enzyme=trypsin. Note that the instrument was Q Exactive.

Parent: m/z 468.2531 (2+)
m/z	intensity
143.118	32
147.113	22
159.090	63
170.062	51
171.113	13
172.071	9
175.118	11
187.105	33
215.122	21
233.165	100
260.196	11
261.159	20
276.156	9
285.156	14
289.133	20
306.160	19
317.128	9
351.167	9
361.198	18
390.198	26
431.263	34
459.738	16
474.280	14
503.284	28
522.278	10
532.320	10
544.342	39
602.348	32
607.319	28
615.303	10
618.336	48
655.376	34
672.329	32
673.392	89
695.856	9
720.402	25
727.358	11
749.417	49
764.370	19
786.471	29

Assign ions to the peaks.
mz,ion
147.113,y1 +K
276.156,y2 +E
390.198,y3 +N
503.284,y4 +L
602.348,y5 +V
749.417,y6 +F
306.160,a2
459.738,precursor-NH3++
159.090,immonium W

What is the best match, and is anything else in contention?
WFVLNEK
ID confidence: high, 99%
Likely also present: FLEIGNLK (2+, m/z 467.27): y2 260.196, b2 261.159, y4 431.263, y5 544.342, y6 673.392, y7 786.471